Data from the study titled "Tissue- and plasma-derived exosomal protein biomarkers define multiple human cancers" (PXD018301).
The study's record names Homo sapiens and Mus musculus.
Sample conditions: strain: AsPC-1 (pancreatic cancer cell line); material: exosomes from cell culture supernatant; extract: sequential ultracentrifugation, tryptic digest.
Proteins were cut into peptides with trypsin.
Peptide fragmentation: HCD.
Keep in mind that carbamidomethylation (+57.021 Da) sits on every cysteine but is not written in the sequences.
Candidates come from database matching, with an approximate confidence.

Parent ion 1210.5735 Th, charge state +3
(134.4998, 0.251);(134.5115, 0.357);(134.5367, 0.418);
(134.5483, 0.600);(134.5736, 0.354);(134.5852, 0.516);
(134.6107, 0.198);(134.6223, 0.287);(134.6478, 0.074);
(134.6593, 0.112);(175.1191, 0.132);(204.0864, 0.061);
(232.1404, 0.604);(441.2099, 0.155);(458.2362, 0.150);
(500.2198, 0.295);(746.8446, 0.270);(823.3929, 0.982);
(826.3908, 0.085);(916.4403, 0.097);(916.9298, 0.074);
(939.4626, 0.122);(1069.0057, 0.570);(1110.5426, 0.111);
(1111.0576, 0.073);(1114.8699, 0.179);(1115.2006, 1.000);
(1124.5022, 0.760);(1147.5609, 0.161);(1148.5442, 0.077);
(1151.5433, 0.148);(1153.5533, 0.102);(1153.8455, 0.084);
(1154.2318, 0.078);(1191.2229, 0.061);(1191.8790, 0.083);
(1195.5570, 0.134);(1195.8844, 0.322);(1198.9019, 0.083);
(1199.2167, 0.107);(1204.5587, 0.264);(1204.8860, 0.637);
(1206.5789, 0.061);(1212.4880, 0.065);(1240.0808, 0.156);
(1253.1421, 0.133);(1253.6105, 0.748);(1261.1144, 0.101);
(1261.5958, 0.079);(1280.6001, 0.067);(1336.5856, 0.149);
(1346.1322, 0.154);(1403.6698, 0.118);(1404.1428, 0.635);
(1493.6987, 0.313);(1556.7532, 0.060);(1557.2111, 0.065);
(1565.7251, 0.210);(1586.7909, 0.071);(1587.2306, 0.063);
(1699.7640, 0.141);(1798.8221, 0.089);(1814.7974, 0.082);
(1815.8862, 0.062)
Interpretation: GNDGRPTQLPN[Deamidated]EVNSAFPLERPDWDYTTPEGR, 0.90
Mods: deamidation on N11; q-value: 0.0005; Measured neutral mass: 3628.699 Da; Order not fixed by the main ion series: G1-N2, G4-R5, P6-Q8, P10-N11, V13-N14, S15-F17, P18-E20, P22-D23, W24-D25, Y26-T28, P29-E30
Explained peaks:
m/z 1115.2006: y29+++
m/z 823.3929: y7
m/z 1124.5022: y9
m/z 1253.6105: b23++
m/z 1204.8860: prec-NH3+++
m/z 1404.1428: b25++
m/z 232.1404: y2
m/z 1069.0057: y18++
m/z 1493.6987: b14
m/z 500.2198: b5
m/z 746.8446: y12++
m/z 1204.5587: prec-H2O+++
m/z 1565.7251: y27++
m/z 1147.5609: b21++
m/z 1240.0808: y21++
m/z 441.2099: y4-NH3
m/z 1346.1322: y23++
m/z 458.2362: y4
m/z 1336.5856: y11
m/z 1151.5433: b11
m/z 1699.7640: b30++
m/z 175.1191: y1
m/z 939.4626: b9
m/z 1153.5533: y30+++
m/z 916.4403: y15++
m/z 1798.8221: b17
m/z 826.3908: b8
m/z 1280.6001: b12
m/z 1557.2111: y27-NH3++
m/z 1556.7532: y27-H2O++